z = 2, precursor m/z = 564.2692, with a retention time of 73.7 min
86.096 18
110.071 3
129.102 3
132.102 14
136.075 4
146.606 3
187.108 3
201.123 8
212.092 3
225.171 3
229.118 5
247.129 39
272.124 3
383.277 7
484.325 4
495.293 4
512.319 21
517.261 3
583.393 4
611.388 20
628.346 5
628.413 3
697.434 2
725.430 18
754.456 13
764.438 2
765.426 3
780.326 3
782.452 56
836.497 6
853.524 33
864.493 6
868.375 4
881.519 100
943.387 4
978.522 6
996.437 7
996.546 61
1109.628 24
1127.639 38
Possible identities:
1. LLDM(ox)SYEQL [85%]
Mods: oxidation on M4; Elemental formula: C49H78N10O18S; Monoisotopic mass: 1126.5216 Da; Intensity explained: 8%; Bonds covered: 2 of 8; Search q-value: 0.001; Protein: Small ribosomal subunit protein uS19 (RPS15, P62841); Species: Homo sapiens; Precursor neutral mass: 1126.524 Da; Stretches of unproven order: L1-E7
Assignments: 86.10 [immonium L/I], 132.10 [y1], 136.08 [immonium Y], 868.38 [b7], 996.44 [b8]
Probably co-isolated: RLIEVNGVDL (2+), giving 247.13 [y2], 383.28 [b3], 512.32 [b4], 517.26 [y5], 611.39 [b5], 725.43 [b6], 782.45 [b7], 881.52 [b8], 996.55 [b9]

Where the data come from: The analysed material came from Homo sapiens. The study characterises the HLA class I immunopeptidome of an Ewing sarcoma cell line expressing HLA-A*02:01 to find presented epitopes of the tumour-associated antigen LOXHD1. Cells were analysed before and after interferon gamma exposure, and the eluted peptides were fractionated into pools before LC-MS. Conditions of this sample: run type: fraction series; strain: SK-N-MC expressing HLA-A*02:01; material: cells; health: Ewing sarcoma; treatment: untreated; extract: HLA class I peptides (bb7.2 immunoprecipitation); fraction: 5. The workflow contained no protease digestion step. The mass spectrometer was Orbitrap Fusion.